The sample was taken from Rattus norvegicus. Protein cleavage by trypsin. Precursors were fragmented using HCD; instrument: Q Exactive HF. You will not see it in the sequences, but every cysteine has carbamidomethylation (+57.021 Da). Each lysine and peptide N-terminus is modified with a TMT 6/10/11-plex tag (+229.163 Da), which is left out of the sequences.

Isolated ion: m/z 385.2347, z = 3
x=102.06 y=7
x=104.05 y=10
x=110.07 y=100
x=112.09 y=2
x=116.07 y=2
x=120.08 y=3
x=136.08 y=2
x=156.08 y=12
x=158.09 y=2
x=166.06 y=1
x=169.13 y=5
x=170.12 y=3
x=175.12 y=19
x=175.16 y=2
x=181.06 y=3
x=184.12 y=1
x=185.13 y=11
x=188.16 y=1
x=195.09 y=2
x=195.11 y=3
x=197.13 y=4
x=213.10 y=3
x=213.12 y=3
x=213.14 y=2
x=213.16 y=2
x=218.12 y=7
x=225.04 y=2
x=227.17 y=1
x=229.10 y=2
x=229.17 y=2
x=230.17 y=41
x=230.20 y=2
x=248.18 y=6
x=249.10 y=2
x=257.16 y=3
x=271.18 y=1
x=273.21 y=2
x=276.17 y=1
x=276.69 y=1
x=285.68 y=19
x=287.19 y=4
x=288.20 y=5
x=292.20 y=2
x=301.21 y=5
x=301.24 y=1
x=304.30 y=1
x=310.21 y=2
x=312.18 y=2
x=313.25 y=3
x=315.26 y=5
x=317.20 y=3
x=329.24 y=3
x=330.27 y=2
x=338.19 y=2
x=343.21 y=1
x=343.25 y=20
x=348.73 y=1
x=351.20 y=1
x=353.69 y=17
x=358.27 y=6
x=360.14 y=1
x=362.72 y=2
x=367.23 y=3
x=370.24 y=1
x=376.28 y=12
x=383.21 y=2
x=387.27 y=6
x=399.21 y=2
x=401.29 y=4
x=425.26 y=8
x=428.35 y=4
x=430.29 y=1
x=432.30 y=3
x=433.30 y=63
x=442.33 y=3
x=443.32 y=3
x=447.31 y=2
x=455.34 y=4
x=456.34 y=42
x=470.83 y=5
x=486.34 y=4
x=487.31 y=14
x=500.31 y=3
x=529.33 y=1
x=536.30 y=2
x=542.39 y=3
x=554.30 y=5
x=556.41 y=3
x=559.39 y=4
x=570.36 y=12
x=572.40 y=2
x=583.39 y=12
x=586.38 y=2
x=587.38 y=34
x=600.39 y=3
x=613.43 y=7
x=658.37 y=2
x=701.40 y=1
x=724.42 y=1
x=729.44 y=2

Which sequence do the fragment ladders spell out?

Precursor neutral mass is 1152.682 Da (m/z 385.2347, charge state 3+).

y fragments, read from the C-terminus, starting with one water and one proton (19.018):
y1 175.12: +156.10 = R
y2 288.20: +113.08 = L/I
y3 425.26: +137.06 = H
y4 554.30: +129.04 = E
Going from the last y ion to the whole peptide (MH+): 599.39 = a gap that this step does not resolve

b series, read from the N-terminus, starting from a proton (1.007):
b1 317.20: +316.19 = S with the terminal +229.16
b2 430.29: +113.09 = L/I
b3 487.31: +57.02 = G
b4 600.39: +113.08 = L/I
b5 729.44: +129.05 = E
Interval from the last b ion to the full peptide (MH+ less H2O): 406.24 = a gap that this step does not resolve

SLGLEHLR matches; calculated mass 1152.682 Da. The steps do not tell L from I, so the letters chosen there are not shown by the ladders.

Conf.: 99%
Identified fragments: y1 = 175.12, y2 = 288.20, y3 = 425.26, y3^2 = 213.14, y4 = 554.30, b1 = 317.20, b2 = 430.29, b3 = 487.31, b4 = 600.39, b5 = 729.44, y1-17 = 158.09, y2-17 = 271.18, y4-18 = 536.30, a4 = 572.40, imm. E = 102.06, imm. H = 110.07, imm. R-17 = 112.09, tag ion = 230.17